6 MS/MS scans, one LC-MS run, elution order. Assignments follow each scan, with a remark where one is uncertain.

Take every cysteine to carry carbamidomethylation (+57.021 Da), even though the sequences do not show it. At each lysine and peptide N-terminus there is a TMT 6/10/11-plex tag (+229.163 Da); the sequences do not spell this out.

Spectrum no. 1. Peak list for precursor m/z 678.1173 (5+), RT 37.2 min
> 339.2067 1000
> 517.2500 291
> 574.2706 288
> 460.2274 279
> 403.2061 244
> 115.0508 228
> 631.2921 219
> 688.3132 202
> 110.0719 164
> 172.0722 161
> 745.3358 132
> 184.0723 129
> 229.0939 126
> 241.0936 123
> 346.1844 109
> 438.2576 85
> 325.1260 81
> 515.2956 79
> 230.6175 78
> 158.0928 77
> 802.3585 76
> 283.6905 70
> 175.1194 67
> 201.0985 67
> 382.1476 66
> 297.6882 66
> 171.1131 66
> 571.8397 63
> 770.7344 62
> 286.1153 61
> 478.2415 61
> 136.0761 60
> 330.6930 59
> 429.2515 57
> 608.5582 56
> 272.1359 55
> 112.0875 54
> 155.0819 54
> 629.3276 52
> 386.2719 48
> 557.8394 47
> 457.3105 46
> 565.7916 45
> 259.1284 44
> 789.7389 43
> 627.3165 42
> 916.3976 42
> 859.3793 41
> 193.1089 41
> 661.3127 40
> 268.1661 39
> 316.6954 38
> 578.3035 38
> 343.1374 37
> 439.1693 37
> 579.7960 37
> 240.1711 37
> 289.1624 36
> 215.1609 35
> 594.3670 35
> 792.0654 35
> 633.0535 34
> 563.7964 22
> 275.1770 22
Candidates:
1. RAHT(ph)PTPGIYM(ox)GRPTHSGGGGGGGGGGGGGGGGGGR, probability 95%
2. RAHTPT(ph)PGIYM(ox)GRPTHSGGGGGGGGGGGGGGGGGGR, probability 5%
Modifications: phosphorylation on T4 and oxidation on M11; Mass error: +1.9 ppm; Explained intensity: 77%; Backbone bonds with an ion: 16 of 35
Ions assigned (top candidate): 110.0719 = immonium H, 112.0875 = immonium R-NH3, 115.0508 = int(GG), 136.0761 = immonium Y, 155.0819 = int(PG), 158.0928 = y1-NH3+, 171.1131 = int(GI), 172.0722 = int(GGG), 175.1194 = y1+, 229.0939 = int(GGGG), 230.6175 = y6++, 259.1284 = y7++, 268.1661 = int(PGI), 272.1359 = y3-NH3+, 289.1624 = y3+, 297.6882 = b3++, 339.2067 = b4-H3PO4++, 346.1844 = y4+, 386.2719 = b1+, 403.2061 = y5+, 438.2576 = b6-H3PO4++, 457.3105 = b2+, 460.2274 = y6+, 478.2415 = b6-H2O++, 515.2956 = b8-H3PO4++, 517.2500 = y7+, 571.8397 = b9-H3PO4++, 574.2706 = y8+, 594.3670 = b3+, 629.3276 = int(PTPGIY), 631.2921 = y9+, 688.3132 = y10+, 745.3358 = y11+, 802.3585 = y12+, 859.3793 = y13+, 916.3976 = y14+

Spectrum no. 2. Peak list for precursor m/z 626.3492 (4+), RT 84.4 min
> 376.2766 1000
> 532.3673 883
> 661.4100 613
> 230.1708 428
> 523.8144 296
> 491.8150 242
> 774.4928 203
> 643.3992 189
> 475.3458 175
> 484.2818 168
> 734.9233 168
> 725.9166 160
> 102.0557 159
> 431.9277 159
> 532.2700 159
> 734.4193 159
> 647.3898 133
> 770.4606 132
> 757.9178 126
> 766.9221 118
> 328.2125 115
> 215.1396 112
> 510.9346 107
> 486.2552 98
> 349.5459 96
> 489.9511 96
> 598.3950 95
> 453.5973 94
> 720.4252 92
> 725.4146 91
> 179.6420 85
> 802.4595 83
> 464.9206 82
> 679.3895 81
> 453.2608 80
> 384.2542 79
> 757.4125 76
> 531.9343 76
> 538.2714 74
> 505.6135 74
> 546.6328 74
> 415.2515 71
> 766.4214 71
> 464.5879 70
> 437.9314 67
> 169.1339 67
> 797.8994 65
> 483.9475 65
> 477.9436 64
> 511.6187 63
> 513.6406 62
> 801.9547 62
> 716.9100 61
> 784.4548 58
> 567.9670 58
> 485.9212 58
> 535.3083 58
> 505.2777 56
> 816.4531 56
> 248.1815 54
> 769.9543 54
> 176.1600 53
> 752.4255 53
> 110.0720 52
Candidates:
1. RM(ox)SKS(ph)PVDSSVLEGVK, probability 90%
2. RM(ox)S(ph)KSPVDSSVLEGVK, probability 10%
Modifications: oxidation on M2 and phosphorylation on S5; Mass error: +5.7 ppm; Explained intensity: 49%; Backbone bonds with an ion: 6 of 15
Ions assigned (top candidate): 102.0557 = immonium E, 230.1708 = cleaved tag, 376.2766 = y1+, 475.3458 = y2+, 485.9212 = b8+++, 486.2552 = b8+++ isotope, 523.8144 = b5-H3PO4++, 532.3673 = y3+, 643.3992 = y4-H2O+, 661.4100 = y4+, 679.3895 = b8-H3PO4++, 766.4214 = b10-H3PO4++, 766.9221 = b10-H3PO4++ isotope, 774.4928 = y5+

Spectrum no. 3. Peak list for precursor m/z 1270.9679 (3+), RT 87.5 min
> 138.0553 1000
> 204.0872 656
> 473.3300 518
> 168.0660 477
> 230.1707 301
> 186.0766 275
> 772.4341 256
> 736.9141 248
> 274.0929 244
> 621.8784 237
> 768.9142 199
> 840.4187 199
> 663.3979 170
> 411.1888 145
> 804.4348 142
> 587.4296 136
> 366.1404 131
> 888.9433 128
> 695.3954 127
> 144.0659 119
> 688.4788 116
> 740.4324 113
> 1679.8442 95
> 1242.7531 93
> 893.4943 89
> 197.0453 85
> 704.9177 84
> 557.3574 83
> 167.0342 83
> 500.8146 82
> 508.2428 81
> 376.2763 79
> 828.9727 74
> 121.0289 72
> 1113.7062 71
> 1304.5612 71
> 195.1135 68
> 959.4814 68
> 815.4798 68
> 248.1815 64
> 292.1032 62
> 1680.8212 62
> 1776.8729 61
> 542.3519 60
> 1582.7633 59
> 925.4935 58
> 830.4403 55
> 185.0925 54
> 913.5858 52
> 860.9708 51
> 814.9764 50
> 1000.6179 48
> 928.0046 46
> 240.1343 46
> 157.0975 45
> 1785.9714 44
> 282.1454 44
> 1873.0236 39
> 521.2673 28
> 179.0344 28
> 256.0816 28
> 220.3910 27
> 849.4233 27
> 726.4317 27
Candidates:
1. KTPQSLEM(ox)M(ox)AIESPPPSEPAAAECQS(ph)PK, probability 99%
Modifications: oxidation on M8, oxidation on M9 and phosphorylation on S26; Mass error: +7.4 ppm; Explained intensity: 40%; Backbone bonds with an ion: 13 of 27
Ions assigned: 230.1707 = cleaved tag, 240.1343 = int(PAA), 282.1454 = int(SPP), 376.2763 = y1+, 411.1888 = int(ESPP), 473.3300 = y2+, 500.8146 = b5++, 508.2428 = int(PPPSE), 542.3519 = y3-H3PO4+, 557.3574 = b6++, 587.4296 = b1+, 621.8784 = b7++, 688.4788 = b2+, 695.3954 = b8++, 768.9142 = b9++, 804.4348 = b10++, 830.4403 = y5-H3PO4+, 840.4187 = y14-H3PO4++, 860.9708 = b11++, 888.9433 = y15-H3PO4++, 913.5858 = b4+, 925.4935 = b12++, 959.4814 = y6-H3PO4+, 1000.6179 = b5+, 1113.7062 = b6+, 1242.7531 = b7+, 1679.8442 = y14-H3PO4+, 1776.8729 = y15-H3PO4+, 1873.0236 = b13-CH4SO+

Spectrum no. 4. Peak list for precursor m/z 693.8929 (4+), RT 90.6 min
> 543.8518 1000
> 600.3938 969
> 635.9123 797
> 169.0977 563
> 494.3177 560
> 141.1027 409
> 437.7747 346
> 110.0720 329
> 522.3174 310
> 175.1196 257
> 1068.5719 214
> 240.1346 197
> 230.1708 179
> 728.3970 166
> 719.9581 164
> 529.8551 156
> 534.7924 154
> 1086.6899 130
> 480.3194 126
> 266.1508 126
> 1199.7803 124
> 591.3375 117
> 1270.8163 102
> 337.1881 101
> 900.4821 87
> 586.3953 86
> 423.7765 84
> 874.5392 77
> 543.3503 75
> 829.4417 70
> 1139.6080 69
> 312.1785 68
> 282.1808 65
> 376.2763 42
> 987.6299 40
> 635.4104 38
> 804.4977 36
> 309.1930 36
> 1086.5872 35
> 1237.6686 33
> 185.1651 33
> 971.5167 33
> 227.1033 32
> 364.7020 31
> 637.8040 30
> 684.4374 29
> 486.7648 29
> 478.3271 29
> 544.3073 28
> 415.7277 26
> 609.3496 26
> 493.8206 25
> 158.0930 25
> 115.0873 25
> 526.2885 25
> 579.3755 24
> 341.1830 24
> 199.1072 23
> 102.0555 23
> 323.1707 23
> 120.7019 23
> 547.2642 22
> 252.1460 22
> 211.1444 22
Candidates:
1. AKSELVLAPAPAPAATHS(ph)PLHR, probability 98%
Modifications: phosphorylation on S18; Mass error: +6.2 ppm; Explained intensity: 87%; Backbone bonds with an ion: 10 of 21
Ions assigned: 102.0555 = immonium E, 110.0720 = immonium H, 141.1027 = int(AP-CO), 158.0930 = y1-NH3+, 169.0977 = int(AP), 175.1196 = y1+, 211.1444 = int(PL), 230.1708 = cleaved tag, 240.1346 = int(APA), 266.1508 = int(PAP), 282.1808 = int(LAP), 312.1785 = y2+, 337.1881 = int(APAP), 341.1830 = int(PAAT), 364.7020 = y6-H3PO4++, 437.7747 = b4++, 494.3177 = b5++, 522.3174 = y4+, 534.7924 = y10-H3PO4++, 543.8518 = b6++, 591.3375 = y5-H3PO4+, 600.3938 = b7++, 635.9123 = b8++, 684.4374 = b9++, 719.9581 = b10++, 728.3970 = y6-H3PO4+, 829.4417 = y7-H3PO4+, 874.5392 = b4+, 900.4821 = y8-H3PO4+, 971.5167 = y9-H3PO4+, 987.6299 = b5+, 1068.5719 = y10-H3PO4+, 1086.6899 = b6+, 1139.6080 = y11-H3PO4+, 1199.7803 = b7+, 1270.8163 = b8+

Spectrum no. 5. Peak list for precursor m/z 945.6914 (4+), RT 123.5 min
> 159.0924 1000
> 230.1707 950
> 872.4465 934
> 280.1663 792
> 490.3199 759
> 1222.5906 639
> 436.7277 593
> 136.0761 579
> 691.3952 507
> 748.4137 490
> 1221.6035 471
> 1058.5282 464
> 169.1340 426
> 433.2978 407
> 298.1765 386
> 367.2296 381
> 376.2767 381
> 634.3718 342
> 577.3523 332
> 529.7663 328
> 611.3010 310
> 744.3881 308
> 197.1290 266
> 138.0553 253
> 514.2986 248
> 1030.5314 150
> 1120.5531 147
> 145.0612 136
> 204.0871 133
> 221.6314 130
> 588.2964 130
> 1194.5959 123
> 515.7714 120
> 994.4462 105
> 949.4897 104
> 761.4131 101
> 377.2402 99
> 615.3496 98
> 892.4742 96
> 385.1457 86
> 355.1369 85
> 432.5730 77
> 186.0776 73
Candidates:
1. HFTEQWYPVTLPTGS(ph)GGSGGM(ox)GSGGGGGSGGGSGGK, probability 20%
2. HFTEQWYPVT(ph)LPTGSGGSGGM(ox)GSGGGGGSGGGSGGK, probability 20%
3. HFTEQWYPVTLPTGSGGS(ph)GGM(ox)GSGGGGGSGGGSGGK, probability 20%
4. HFTEQWYPVTLPT(ph)GSGGSGGM(ox)GSGGGGGSGGGSGGK, probability 15%
Ions assigned (top candidate): 136.0761 = immonium Y, 145.0612 = int(GS), 159.0924 = immonium W, 169.1340 = int(PV-CO), 197.1290 = int(PV), 230.1707 = cleaved tag, 280.1663 = int(PVT-H2O), 298.1765 = int(PVT), 367.2296 = b1+, 376.2767 = y1+, 433.2978 = y2+, 436.7277 = b5++, 490.3199 = y3+, 514.2986 = b2+, 529.7663 = b6++, 577.3523 = y4+, 611.3010 = b7++, 615.3496 = b3+, 634.3718 = y5+, 691.3952 = y6+, 744.3881 = b4+, 748.4137 = y7+, 872.4465 = b5+, 892.4742 = y9+, 949.4897 = y10+, 1030.5314 = a6+, 1058.5282 = b6+, 1120.5531 = y13+, 1221.6035 = b7+

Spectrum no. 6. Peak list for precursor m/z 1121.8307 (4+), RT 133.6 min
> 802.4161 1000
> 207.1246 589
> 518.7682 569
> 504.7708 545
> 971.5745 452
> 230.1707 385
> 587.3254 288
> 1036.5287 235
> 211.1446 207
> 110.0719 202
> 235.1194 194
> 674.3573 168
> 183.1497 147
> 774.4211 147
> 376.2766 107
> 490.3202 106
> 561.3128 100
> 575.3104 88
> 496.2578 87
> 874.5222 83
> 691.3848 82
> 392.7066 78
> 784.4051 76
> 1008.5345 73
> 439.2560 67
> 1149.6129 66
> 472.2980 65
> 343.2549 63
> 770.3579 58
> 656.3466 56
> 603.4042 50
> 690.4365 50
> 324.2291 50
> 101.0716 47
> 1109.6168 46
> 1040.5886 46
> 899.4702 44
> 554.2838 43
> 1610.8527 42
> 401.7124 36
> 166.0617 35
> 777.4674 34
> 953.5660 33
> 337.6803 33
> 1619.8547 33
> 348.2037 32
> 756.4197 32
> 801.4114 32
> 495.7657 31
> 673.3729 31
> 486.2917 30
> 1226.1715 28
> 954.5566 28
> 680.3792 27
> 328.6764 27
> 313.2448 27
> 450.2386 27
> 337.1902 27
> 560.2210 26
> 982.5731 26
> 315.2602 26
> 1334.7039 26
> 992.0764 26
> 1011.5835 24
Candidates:
1. IEDSQPHIPLIDDTDLEEDAALKQNSS(ph)PPSSLNK, probability 85%
2. IEDSQPHIPLIDDTDLEEDAALKQNS(ph)SPPSSLNK, probability 10%
3. IEDSQPHIPLIDDT(ph)DLEEDAALKQNSSPPSSLNK, probability 5%
Modifications: phosphorylation on S27; Mass error: +7.2 ppm; Explained intensity: 79%; Backbone bonds with an ion: 16 of 33
Ions assigned (top candidate): 101.0716 = immonium Q, 110.0719 = immonium H, 183.1497 = int(IP-CO), 207.1246 = int(PH-CO), 211.1446 = int(IP), 230.1707 = cleaved tag, 235.1194 = int(PH), 315.2602 = a1+, 324.2291 = int(IPL), 343.2549 = b1+, 348.2037 = int(PHI), 376.2766 = y1+, 439.2560 = int(PLID), 472.2980 = b2+, 486.2917 = y7++, 490.3202 = y2+, 518.7682 = b7++, 554.2838 = int(PLIDD), 575.3104 = b8++, 587.3254 = b3+, 603.4042 = y3+, 656.3466 = b4-H2O+, 674.3573 = b4+, 680.3792 = b10++, 690.4365 = y4+, 774.4211 = a5+, 777.4674 = y5+, 784.4051 = b5-H2O+, 802.4161 = b5+, 874.5222 = y6+, 899.4702 = b6+, 953.5660 = y7-H2O+, 954.5566 = y7-NH3+, 971.5745 = y7+, 1008.5345 = a7+, 1036.5287 = b7+, 1040.5886 = y8-H3PO4+, 1149.6129 = b8+

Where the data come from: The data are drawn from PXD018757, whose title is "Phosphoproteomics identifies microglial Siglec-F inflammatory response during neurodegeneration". The sample was taken from Mus musculus. Sample details: method: TMT labelled, phosphopeptide enrichment, LC-MS/MS. The proteins had been digested by trypsin. Method used for fragmentation: HCD.